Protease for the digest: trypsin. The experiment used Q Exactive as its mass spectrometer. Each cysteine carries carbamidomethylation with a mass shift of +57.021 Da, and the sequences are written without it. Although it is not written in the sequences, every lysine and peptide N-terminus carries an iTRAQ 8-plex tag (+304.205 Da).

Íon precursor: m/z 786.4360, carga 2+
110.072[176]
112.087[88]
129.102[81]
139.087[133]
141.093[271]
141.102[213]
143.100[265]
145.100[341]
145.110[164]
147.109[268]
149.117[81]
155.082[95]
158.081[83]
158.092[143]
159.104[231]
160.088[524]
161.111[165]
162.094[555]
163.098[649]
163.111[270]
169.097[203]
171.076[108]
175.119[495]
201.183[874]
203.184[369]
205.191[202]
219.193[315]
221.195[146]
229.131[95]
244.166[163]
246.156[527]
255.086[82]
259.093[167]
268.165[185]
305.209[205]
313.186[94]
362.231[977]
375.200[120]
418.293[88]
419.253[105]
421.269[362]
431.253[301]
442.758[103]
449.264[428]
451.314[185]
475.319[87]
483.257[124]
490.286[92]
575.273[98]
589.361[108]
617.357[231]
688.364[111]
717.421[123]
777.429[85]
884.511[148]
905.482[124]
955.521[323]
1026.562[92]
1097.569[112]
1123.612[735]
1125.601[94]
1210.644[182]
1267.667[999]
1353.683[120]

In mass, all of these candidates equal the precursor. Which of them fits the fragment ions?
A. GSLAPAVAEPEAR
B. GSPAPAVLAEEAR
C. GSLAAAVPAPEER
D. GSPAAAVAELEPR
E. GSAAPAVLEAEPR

Candidate B. Matched b and y ions stand at 7 for A, 13 for B, 5 for C, 8 for D and 5 for E.

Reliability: 0.99
Peak identities: 112.087 immonium R-NH3; 158.092 y1-NH3; 175.119 y1; 229.131 y2-NH3; 246.156 y2; 268.165 int(PAV); 362.231 b1; 375.200 y3; 421.269 a2; 431.253 b2-H2O; 449.264 b2; 575.273 y5; 589.361 a4; 617.357 b4; 688.364 y6; 777.429 p-H2O++; 884.511 b7; 955.521 y9; 1026.562 y10; 1123.612 y11; 1210.644 y12